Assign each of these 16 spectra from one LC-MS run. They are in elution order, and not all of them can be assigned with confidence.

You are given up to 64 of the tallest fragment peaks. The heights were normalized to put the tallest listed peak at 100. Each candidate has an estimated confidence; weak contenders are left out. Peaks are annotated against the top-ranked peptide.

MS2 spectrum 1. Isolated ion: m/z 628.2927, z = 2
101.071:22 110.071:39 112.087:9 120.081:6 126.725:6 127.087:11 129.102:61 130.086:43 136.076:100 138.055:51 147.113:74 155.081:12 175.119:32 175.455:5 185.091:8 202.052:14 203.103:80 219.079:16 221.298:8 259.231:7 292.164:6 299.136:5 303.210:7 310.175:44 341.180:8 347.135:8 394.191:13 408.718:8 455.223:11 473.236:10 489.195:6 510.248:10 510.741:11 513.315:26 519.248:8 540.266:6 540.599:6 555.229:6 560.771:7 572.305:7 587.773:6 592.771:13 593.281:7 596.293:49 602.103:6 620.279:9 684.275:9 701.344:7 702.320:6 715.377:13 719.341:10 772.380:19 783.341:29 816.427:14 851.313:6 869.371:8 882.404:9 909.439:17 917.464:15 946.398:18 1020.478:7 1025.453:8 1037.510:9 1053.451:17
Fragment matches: 147.11 y1, 310.18 y2, 473.24 y3, 572.31 y4, 701.34 y5, 772.38 y6, 909.44 y7, 455.22 y7 2+, 1037.51 y8, 519.25 y8 2+, 592.77 y9 2+, 219.08 b2, 347.14 b3, 555.23 b5, 684.28 b6, 783.34 b7, 946.40 b8, 129.10 y1-H2O, 130.09 y1-NH3, 292.16 y2-H2O, 1020.48 y8-NH3, 510.25 y8-H2O 2+, 510.74 y8-NH3 2+, 560.77 y9-CH4SO 2+, 155.08 b2-CH4SO, 719.34 b7-CH4SO, 882.40 b8-CH4SO, 596.29 p-CH4SO 2+, 101.07 Q immonium, 110.07 H immonium, 136.08 Y immonium
Match: AM[Oxidation]QHAEVYYK
How sure: very strong, 99%
Could also be: none
Calculated mass: 1254.5703 Da
Precursor error: +0.4 ppm
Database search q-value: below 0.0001

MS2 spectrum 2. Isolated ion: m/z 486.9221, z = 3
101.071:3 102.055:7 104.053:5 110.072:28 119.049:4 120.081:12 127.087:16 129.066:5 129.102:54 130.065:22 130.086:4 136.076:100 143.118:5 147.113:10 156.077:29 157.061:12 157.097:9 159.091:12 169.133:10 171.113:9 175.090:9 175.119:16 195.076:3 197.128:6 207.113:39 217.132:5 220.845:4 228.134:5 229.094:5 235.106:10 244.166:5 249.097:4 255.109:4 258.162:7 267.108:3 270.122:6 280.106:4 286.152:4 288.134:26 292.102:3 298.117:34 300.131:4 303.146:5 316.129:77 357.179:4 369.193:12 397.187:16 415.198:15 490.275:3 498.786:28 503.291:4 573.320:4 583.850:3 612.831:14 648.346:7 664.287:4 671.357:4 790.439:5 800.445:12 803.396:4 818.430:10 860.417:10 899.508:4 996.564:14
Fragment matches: 147.11 y1, 244.17 y2, 800.45 y7, 899.51 y8, 996.56 y9, 498.79 y9 2+, 612.83 y12 2+, 648.35 y13 2+, 235.11 b2, 129.10 y1-H2O, 130.09 y1-NH3, 490.28 y9-NH3 2+, 207.11 a2, 229.09 GGN internal, 300.13 AGGN internal, 136.08 Y immonium
Match: YAGGNPVCVRPTPK
How sure: very strong, 99%
Could also be: none
Calculated mass: 1457.7449 Da
Precursor error: -0.3 ppm
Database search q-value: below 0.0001

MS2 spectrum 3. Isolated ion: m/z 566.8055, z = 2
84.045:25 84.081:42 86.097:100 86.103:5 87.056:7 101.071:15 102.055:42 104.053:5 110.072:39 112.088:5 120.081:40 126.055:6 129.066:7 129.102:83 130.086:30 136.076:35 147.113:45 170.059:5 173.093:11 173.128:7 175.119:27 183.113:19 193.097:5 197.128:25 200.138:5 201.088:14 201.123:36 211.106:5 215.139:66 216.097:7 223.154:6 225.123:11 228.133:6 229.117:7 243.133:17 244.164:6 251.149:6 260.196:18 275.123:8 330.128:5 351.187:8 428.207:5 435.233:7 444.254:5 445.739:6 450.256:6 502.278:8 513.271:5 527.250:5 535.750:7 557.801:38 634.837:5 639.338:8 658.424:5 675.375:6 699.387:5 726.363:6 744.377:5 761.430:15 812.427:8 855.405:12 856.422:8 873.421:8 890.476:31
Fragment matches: 147.11 y1, 260.20 y2, 658.42 y5, 761.43 y6, 890.48 y7, 445.74 y7 2+, 502.28 y8 2+, 243.13 b2, 744.38 b6, 873.42 b7, 129.10 y1-H2O, 130.09 y1-NH3, 225.12 b2-H2O, 726.36 b6-H2O, 855.41 b7-H2O, 428.21 b7-H2O 2+, 102.06 a1, 215.14 a2, 557.80 p-H2O 2+, 84.05 E-H2O immonium, 84.08 K-NH3 immonium, 86.10 L/I immonium, 112.09 R-NH3 immonium
Match: ELECIREIK
How sure: very strong, 99%
Could also be: none
Calculated mass: 1131.5958 Da
Precursor error: +0.6 ppm
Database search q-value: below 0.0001

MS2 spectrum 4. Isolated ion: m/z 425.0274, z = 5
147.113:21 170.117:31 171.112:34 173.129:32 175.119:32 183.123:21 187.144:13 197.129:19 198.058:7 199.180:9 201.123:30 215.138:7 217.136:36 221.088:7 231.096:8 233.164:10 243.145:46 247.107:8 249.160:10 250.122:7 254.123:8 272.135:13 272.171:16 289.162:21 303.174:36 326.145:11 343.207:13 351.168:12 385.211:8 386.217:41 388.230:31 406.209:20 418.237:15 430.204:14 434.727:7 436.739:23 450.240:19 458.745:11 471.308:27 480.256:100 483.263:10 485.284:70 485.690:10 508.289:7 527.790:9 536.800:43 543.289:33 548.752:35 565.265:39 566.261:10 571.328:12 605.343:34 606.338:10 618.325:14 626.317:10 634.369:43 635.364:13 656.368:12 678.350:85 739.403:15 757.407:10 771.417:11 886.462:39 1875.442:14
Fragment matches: 175.12 y1, 272.17 y2, 343.21 y3, 471.31 y4, 634.37 y5, 771.42 y6, 386.22 y6 2+, 436.74 y7 2+, 480.26 y8 2+, 536.80 y9 2+, 618.33 y10 2+, 201.12 b2, 543.29 b5, 656.37 b6, 757.41 b7, 886.46 b8, 527.79 y9-H2O 2+, 739.40 b7-H2O, 434.73 b8-H2O 2+, 173.13 a2, 326.15 STH internal, 430.20 SRAD internal
Match: LSRADLTEYLSTHYKAPR
How sure: very strong, 99%
Could also be: none
Calculated mass: 2120.1015 Da
Precursor error: -0.4 ppm
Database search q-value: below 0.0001

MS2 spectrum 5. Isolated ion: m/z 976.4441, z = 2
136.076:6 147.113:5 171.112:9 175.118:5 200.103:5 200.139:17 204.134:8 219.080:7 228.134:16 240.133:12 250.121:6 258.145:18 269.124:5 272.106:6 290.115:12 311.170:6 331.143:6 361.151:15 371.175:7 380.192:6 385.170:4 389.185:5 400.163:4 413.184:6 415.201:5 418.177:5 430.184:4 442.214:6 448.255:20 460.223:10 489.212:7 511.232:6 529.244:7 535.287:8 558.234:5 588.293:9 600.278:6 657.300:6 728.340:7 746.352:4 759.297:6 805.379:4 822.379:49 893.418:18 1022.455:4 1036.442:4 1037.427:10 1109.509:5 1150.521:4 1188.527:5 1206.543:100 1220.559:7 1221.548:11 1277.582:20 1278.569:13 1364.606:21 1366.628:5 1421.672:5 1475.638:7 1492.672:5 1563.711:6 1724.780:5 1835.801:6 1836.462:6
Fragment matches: 147.11 y1, 204.13 y2, 448.26 y4, 535.29 y5, 822.38 y8, 893.42 y9, 1022.46 y10, 1206.54 y12, 1277.58 y13, 1364.61 y14, 1492.67 y15, 1563.71 y16, 171.11 b2, 258.15 b3, 389.19 b4, 460.22 b5, 746.35 b8, 1188.53 y12-H2O, 1475.64 y15-NH3, 1835.80 y19-NH3, 240.13 b3-H2O, 371.18 b4-H2O, 442.21 b5-H2O, 657.30 b7-H2O, 728.34 b8-H2O, 200.10 AQ internal, 219.08 SM internal, 272.11 ASM-H2O internal, 290.12 ASM internal, 331.14 MAQ internal, 361.15 ASMA internal, 385.17 APSE internal, 418.18 SMAQ internal
Match: VASMAQSAPSEAPSCSPFGK
How sure: very strong, 99%
Could also be: none
Calculated mass: 1950.8815 Da
Precursor error: -4.0 ppm
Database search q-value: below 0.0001

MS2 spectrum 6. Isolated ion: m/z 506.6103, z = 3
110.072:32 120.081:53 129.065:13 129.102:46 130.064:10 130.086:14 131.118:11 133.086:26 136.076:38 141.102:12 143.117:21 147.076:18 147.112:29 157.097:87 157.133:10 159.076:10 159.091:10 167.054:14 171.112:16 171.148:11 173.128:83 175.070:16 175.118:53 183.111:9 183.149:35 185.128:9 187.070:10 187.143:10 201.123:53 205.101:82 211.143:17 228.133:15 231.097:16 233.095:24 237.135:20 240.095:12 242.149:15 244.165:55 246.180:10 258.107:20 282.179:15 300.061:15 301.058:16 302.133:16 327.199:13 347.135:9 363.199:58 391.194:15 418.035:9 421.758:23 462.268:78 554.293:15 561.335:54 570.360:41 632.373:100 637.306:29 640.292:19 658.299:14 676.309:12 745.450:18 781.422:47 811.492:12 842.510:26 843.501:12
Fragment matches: 175.12 y1, 363.20 y3, 462.27 y4, 561.34 y5, 632.37 y6, 745.45 y7, 842.51 y8, 421.76 y8 2+, 175.07 b2, 676.31 b7, 258.11 b3-H2O, 658.30 b7-H2O, 147.08 a2, 282.18 API internal, 302.13 TEA internal
Match: SSTVTEAPIAVVTSR
How sure: very strong, 99%
Could also be: none
Calculated mass: 1516.8097 Da
Precursor error: -0.4 ppm
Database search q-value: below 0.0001

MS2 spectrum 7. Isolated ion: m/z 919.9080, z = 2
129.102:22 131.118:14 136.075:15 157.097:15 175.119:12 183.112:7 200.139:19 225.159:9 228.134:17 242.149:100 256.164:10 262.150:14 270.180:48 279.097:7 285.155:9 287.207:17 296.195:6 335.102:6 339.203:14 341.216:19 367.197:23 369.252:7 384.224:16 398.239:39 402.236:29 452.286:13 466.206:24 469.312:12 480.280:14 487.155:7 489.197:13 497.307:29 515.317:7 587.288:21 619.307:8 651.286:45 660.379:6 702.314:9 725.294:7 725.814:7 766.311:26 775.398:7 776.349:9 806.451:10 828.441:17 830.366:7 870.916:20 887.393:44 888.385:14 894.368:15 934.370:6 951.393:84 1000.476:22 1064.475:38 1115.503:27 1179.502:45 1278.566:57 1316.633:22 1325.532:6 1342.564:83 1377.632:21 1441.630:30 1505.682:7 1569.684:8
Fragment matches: 402.24 y4, 515.32 y5, 828.44 y8, 1316.63 y12, 335.10 b4, 129.10 y1-H2O, 384.22 y4-H2O, 497.31 y5-H2O
Match: SCGSSTPDEFPTDIPGTK
How sure: strong, 90%
Could also be: none
Calculated mass: 1837.8040 Da
Precursor error: -1.4 ppm
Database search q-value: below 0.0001
Further peaks fit a co-eluting peptide: GVIQVYDLGQDGQGM[Oxidation]SR, charge 2, m/z 919.94; its peaks: 157.10 b2, 175.12 y1, 262.15 y2, 270.18 b3, 398.24 b4, 466.21 y4, 651.29 y6, 766.31 y7, 775.40 b7, 894.37 y8, 951.39 y9, 1064.48 y10, 1179.50 y11, 1342.56 y12, 1441.63 y13, 1569.68 y14

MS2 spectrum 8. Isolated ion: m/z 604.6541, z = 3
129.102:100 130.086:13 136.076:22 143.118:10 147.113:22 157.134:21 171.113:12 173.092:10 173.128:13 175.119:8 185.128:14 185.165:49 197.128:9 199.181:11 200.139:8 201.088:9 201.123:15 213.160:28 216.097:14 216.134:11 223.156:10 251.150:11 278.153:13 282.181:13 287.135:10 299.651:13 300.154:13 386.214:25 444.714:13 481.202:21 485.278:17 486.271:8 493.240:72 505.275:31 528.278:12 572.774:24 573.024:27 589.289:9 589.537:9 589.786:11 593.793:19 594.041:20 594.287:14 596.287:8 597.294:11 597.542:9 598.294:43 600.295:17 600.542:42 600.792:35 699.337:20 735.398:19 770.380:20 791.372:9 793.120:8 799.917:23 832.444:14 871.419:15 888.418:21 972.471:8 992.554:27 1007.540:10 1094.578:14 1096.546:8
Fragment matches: 175.12 y1, 386.21 y4, 598.29 y6, 299.65 y6 2+, 699.34 y7, 770.38 y8, 871.42 y9, 972.47 y10, 213.16 b2, 1096.55 y12-H2O, 282.18 b3-H2O, 185.17 a2, 300.15 VAE internal
Match: VLSVAEVAATTATPDGGPR
How sure: strong, 90%
Could also be: none
Calculated mass: 1810.9425 Da
Precursor error: -1.1 ppm
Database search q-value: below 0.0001

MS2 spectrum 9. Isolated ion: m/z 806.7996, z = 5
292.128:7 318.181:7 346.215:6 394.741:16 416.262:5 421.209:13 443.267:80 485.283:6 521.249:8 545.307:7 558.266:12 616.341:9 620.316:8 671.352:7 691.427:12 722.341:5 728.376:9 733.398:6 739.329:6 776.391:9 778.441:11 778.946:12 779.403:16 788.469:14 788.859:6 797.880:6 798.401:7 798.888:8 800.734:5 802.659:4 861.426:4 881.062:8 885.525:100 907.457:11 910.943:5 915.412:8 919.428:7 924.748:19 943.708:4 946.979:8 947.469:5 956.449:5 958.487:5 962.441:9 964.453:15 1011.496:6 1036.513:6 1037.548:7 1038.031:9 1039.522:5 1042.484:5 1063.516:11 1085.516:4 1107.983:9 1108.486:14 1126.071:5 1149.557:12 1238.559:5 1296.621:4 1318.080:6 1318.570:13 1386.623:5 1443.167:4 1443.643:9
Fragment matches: 691.43 y6, 346.22 y6 2+, 788.47 y7, 394.74 y7 2+, 885.53 y8, 443.27 y8 2+, 778.44 y14 2+, 1107.98 b19-H2O 2+, 1108.49 b19-NH3 2+, 421.21 EPPP internal, 558.27 DQWK internal, 671.35 PPPEHI internal, 778.95 y14 2+ iso1
Match: FIMGDSSVQDQWKELSHEDLEPPPEHIPPPPRPPK
How sure: weak, 60%
Could also be: none

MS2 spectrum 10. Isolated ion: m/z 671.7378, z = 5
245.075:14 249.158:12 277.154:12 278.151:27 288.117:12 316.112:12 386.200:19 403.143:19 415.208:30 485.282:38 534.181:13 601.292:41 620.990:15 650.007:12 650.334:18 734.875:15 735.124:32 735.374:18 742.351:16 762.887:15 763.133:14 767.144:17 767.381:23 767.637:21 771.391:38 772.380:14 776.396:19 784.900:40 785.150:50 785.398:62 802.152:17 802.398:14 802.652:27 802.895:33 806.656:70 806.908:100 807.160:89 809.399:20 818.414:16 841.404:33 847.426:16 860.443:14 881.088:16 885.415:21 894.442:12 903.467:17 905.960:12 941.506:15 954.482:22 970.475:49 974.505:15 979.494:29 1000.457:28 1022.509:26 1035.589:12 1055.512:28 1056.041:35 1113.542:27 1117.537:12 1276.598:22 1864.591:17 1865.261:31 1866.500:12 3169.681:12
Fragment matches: 278.15 y2, 415.21 y3, 601.29 y4, 771.39 y6, 386.20 y6 2+, 1000.46 y8, 1113.54 y9, 1276.60 y10, 885.42 y14 2+, 970.48 y16 2+, 1055.51 y18 2+, 860.44 y22 3+, 903.47 y23 3+, 979.49 y25 3+, 1022.51 y26 3+, 534.18 b5, 881.09 b24 3+, 784.90 b15-NH3 2+, 905.96 b17-H2O 2+, 288.12 SAE internal, 316.11 AED internal, 403.14 SAED internal, 785.40 b15-NH3 2+ iso1
Match: MSAEDIEKVNKGIGIENIHYLNDGLWHMK
How sure: very strong, 99%
Could also be: none
Calculated mass: 3353.6537 Da
Precursor error: -0.3 ppm
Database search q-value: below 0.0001

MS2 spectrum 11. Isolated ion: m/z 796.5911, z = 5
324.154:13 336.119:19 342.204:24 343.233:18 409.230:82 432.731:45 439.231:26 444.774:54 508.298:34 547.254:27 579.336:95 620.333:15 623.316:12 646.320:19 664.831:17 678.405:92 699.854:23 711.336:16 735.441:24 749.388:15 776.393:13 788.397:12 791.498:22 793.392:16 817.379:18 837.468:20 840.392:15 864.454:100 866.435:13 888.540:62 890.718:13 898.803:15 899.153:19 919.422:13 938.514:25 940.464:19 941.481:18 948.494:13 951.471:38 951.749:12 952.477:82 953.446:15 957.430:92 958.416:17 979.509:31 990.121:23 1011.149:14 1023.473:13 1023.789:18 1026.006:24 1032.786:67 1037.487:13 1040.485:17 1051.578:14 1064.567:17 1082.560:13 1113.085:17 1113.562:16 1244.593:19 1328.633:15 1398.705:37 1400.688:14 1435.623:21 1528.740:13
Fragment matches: 547.25 y5, 646.32 y6, 1398.71 y14, 699.85 y14 2+, 940.46 y26 3+, 1011.15 y28 3+, 749.39 b7, 439.23 b8 2+, 948.49 b9
Match: FSKFPAAQAPDPSETPKIETDHWPGPPSFAVVGPDMK
How sure: weak, 60%
Could also be: none

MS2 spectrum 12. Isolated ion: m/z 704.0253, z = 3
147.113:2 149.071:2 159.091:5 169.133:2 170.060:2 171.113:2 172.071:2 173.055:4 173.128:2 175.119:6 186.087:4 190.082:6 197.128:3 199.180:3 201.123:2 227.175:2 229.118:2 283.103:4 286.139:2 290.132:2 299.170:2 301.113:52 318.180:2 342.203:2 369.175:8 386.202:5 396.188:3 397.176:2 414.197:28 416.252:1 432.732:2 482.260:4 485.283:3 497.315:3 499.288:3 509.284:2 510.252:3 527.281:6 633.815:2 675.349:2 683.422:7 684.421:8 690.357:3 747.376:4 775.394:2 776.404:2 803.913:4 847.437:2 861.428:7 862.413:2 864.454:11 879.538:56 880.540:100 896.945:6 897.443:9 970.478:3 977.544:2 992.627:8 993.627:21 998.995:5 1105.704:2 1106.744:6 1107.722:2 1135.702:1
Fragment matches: 175.12 y1, 633.82 y12 2+, 690.36 y13 2+, 747.38 y14 2+, 803.91 y15 2+, 861.43 y16 2+, 896.95 y17 2+, 970.48 y18 2+, 999.00 y19 2+, 171.11 b2, 318.18 b3, 897.44 y17 2+ iso1
Match: LGFADLNLAEFAGSGNTTRR
How sure: strong, 90%
Could also be: none
Calculated mass: 2109.0603 Da
Precursor error: -3.0 ppm
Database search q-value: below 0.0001
Further peaks fit a co-eluting peptide: DGQILPVPNVVVR, charge 2, m/z 703.41; its peaks: 173.06 b2, 301.11 b3, 414.20 b4, 527.28 b5, 683.42 y6, 879.54 y8, 992.63 y9, 1105.70 y10

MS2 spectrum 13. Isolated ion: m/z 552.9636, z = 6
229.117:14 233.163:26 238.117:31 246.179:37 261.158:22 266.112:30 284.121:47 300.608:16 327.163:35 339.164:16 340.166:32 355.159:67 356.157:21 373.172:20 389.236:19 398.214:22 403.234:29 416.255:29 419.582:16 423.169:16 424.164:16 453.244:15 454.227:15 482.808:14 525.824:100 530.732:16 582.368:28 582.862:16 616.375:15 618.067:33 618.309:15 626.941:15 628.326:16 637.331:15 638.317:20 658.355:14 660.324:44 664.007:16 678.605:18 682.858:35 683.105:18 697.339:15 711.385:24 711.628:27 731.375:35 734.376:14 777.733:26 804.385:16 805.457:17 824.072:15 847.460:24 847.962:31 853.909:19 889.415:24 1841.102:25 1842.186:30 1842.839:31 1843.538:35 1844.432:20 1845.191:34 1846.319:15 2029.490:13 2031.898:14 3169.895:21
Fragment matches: 246.18 y2, 525.82 y9 2+, 582.37 y10 2+, 847.46 y15 2+, 777.73 y22 3+, 373.17 b4, 284.12 b3-H2O, 355.16 b4-H2O, 454.23 b5-H2O, 398.21 FLH internal, 847.96 y15 2+ iso1
Match: ETAAVIFLHGLGDTGHSWADALSTIRLPHVK
How sure: weak, 60%
Could also be: none

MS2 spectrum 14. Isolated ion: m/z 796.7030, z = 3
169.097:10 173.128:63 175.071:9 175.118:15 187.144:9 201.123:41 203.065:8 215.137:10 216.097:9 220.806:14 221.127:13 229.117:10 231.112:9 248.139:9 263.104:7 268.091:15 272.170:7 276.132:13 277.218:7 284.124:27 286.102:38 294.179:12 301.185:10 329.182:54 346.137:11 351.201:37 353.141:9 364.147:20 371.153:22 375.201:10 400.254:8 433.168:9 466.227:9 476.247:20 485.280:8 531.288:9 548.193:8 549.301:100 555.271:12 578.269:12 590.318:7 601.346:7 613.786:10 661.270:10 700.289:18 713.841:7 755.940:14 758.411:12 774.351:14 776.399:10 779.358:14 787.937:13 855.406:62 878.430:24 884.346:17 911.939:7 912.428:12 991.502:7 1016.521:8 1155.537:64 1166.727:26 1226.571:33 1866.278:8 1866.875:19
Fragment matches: 175.12 y1, 661.27 y5, 774.35 y6, 1155.54 y9, 578.27 y9 2+, 1226.57 y10, 613.79 y10 2+, 713.84 y12 2+, 855.41 y15 2+, 911.94 y16 2+, 203.07 b2, 286.10 b3-H2O, 433.17 b4-H2O, 548.19 b5-H2O, 175.07 a2, 284.12 PAD internal, 346.14 TFD-H2O internal, 364.15 TFD internal, 371.15 PADS internal, 555.27 PADSIA internal
Match: DSTFDLPADSIAPFHICYYGR
How sure: strong, 90%
Could also be: none
Calculated mass: 2387.0892 Da
Precursor error: -0.9 ppm
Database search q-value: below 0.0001

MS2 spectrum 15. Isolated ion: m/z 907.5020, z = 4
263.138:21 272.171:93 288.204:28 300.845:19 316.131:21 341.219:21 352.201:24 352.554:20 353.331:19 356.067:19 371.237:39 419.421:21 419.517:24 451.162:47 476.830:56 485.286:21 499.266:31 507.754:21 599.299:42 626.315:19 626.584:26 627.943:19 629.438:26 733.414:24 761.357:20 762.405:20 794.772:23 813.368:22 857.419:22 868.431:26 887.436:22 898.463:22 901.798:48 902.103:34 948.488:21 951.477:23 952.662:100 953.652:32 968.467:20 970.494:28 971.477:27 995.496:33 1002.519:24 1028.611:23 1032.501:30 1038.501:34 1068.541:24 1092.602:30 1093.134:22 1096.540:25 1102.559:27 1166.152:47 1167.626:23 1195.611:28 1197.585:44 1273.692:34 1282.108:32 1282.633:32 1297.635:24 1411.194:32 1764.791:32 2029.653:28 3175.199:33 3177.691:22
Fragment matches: 629.44 y6, 952.66 y9, 476.83 y9 2+, 1166.15 y21 2+, 1092.60 y30 3+, 352.20 b3, 499.27 b4, 868.43 b8, 1197.59 b11, 599.30 b11 2+, 951.48 b9-H2O, 970.49 b18-NH3 2+
Match: TIHFPSGQTLDVFEAAELYQKEGIPLIILAGKK
How sure: weak, 60%
Could also be: none

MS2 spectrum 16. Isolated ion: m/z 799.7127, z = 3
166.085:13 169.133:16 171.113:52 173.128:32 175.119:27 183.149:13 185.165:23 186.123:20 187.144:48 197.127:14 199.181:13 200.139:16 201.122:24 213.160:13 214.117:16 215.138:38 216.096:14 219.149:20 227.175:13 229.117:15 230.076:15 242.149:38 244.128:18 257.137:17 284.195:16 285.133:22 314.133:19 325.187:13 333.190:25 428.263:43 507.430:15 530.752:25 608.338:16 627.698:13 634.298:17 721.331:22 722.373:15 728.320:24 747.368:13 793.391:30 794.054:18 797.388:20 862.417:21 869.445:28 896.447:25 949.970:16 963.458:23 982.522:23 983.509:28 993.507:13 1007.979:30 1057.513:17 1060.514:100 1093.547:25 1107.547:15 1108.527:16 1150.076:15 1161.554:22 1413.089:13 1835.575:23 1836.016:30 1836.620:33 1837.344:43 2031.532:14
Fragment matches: 333.19 y2, 634.30 y4, 747.37 y5, 862.42 y6, 963.46 y7, 1060.51 y8, 530.75 y8 2+, 1161.55 y9, 171.11 b2, 284.20 b3, 216.10 y3-NH3 2+, 314.13 PTD internal, 728.32 PTDLWD internal
Match: GILQYDM[Oxidation]WNVTPTDLWDWK
How sure: very strong, 99%
Could also be: none
Calculated mass: 2396.1147 Da
Precursor error: +0.6 ppm
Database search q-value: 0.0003

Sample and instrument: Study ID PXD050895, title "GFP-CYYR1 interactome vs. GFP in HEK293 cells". The sample was obtained from Homo sapiens. The study asks which proteins interact with the previously uncharacterised protein CYYR1. HEK293 cells were transfected with GFP-CYYR1 or GFP alone, and lysates were purified on GFP-Trap resin and compared by label-free quantitative proteomics, with five biological replicates per condition. Sample conditions: strain: HEK293; material: cell lysate; extract: GFP-Trap affinity pull-down. The sample was digested using trypsin. The instrument in this experiment was Q Exactive HF-X; ions were fragmented by HCD.